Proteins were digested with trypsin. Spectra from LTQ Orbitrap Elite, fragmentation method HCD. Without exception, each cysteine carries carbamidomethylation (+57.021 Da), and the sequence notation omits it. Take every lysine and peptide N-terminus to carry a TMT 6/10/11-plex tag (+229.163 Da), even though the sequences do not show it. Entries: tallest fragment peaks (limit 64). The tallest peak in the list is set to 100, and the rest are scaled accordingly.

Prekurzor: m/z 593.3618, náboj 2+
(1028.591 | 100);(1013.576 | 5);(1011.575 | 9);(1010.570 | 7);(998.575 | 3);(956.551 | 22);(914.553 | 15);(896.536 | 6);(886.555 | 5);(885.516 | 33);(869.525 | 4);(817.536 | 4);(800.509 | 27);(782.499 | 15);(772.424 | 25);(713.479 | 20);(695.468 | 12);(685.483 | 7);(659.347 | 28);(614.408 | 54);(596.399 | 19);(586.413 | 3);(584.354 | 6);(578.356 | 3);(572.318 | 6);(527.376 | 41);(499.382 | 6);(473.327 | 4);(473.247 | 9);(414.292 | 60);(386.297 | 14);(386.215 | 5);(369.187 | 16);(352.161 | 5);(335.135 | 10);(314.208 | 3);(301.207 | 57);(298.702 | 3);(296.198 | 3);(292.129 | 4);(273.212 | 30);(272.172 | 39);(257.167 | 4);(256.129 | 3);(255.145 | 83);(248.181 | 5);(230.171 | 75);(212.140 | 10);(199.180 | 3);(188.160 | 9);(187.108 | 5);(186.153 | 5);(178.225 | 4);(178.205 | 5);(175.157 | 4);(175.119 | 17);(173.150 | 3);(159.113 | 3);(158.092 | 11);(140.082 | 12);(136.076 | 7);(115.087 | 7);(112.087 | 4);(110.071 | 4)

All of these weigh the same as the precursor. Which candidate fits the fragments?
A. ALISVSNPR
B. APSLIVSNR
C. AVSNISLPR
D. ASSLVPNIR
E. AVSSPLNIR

A
The matched b and y ions number 15 for A, 3 for B, 5 for C, 3 for D and 3 for E.

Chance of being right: 99%
Fragment ions: 255.145 is y2-NH3+; 230.171 is cleaved tag; 414.292 is b2+; 301.207 is b1+; 614.408 is b4+; 527.376 is b3+; 272.172 is y2+; 885.516 is y8+; 273.212 is a1+; 659.347 is y6+; 800.509 is b6+; 772.424 is y7+; 713.479 is b5+; 596.399 is b4-H2O+; 175.119 is y1+; 369.187 is y3-NH3+; 914.553 is b7+; 782.499 is b6-H2O+; 386.297 is a2+; 695.468 is b5-H2O+; 158.092 is y1-NH3+; 473.247 is y4+; 685.483 is a5+; 896.536 is b7-H2O+; 499.382 is a3+; 584.354 is p-H2O++; 572.318 is y5+; 386.215 is y3+; 886.555 is a7+; 187.108 is int(SV); 112.087 is imm. R-NH3; 586.413 is a4+; 159.113 is int(SV-CO); 296.198 is int(LIS-H2O); 314.208 is int(LIS)